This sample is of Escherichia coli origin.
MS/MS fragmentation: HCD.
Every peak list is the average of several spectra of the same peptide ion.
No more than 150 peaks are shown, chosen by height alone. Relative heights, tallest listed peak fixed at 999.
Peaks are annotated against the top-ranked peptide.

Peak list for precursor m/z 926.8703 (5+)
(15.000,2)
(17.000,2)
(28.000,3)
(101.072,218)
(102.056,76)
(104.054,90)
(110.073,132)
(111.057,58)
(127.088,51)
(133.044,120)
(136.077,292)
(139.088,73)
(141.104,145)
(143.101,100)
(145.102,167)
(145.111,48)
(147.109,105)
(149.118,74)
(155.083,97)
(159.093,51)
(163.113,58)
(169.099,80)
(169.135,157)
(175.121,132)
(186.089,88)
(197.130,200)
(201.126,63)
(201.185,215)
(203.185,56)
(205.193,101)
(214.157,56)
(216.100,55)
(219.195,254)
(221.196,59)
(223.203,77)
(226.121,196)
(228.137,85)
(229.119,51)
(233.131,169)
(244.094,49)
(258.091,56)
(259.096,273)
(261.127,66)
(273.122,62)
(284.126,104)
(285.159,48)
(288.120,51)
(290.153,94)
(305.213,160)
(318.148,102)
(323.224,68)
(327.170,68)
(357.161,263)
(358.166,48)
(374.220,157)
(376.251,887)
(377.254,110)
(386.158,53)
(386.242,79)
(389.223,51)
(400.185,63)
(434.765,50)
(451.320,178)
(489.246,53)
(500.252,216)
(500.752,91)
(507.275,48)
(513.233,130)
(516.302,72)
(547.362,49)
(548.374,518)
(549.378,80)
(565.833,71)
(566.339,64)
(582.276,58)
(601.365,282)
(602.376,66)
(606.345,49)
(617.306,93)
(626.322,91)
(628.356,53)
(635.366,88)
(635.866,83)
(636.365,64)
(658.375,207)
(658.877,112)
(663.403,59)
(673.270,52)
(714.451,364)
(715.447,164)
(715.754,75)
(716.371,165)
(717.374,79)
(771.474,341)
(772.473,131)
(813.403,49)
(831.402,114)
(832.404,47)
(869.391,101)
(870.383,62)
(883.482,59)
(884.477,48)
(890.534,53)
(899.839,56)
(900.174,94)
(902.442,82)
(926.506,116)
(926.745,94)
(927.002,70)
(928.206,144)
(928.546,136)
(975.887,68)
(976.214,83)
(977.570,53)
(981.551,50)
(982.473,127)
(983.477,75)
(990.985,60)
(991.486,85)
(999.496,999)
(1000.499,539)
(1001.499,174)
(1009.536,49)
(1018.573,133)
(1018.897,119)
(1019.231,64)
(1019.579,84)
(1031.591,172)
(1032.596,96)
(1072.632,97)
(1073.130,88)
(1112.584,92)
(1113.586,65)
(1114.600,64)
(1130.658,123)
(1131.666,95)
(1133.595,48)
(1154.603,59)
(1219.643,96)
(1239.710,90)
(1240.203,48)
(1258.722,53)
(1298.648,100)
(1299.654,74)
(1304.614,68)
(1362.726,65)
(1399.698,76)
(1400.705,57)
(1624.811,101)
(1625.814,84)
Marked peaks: 175.12 [y1], 374.22 [y3], 489.25 [y4], 617.31 [y5], 716.37 [y6], 831.40 [y7], 902.44 [y8], 999.50 [y9], 500.25 [y9^2], 1112.58 [y10], 1298.65 [y12], 1399.70 [y13], 1624.81 [y15], 990.99 [y18^2], 376.25 [b1], 601.37 [b4], 714.45 [b5], 771.47 [b6], 1031.59 [b8], 1130.66 [b9], 1258.72 [b10], 982.47 [y9-NH3], 226.12 [PGA internal], 273.12 [SGQ internal], 284.13 [PAD internal], 285.16 [VQG internal], 288.12 [TGE internal], 318.15 [GPY internal], 327.17 [PQT internal], 357.16 [PVC(cam) internal], 386.16 [C(cam)PQ internal], 400.19 [QGVD internal], 513.23 [PQTGE internal], 582.28 [PVC(cam)PQ internal], 626.32 [PQTGEI internal], 101.07 [imm. Q], 102.06 [imm. E], 104.05 [imm. M], 133.04 [imm. C(cam)], 136.08 [imm. Y], 305.21 [cleaved tag], 358.17 [PVC(cam) internal iso1], 377.25 [b1 iso1], 500.75 [y9^2 iso1], 602.38 [b4 iso1], 715.45 [b5 iso1], 717.37 [y6 iso1], 772.47 [b6 iso1], 832.40 [y7 iso1], 983.48 [y9-NH3 iso1], 991.49 [y18^2 iso1], 1000.50 [y9 iso1], 1001.50 [y9 iso2], 1032.60 [b8 iso1], 1113.59 [y10 iso1], 1114.60 [y10 iso2], 1131.67 [b9 iso1], 1299.65 [y12 iso1], 1400.71 [y13 iso1], 1625.81 [y15 iso1]
Potential peptides: {"(itraq8)-APGAIGPYVQGVDLGSMVFTSGQIPVC(cam)PQTGEIPADVQDQAR": "fairly confident, 90%"}
Mods: an iTRAQ 8-plex tag on the N-terminus and carbamidomethylation on C27
Explained intensity: 53%
Order taken from the database: P2-A4, P7-Y8, G11-I24, P25-C27, P28-Q29, G31-E32, Q40-A41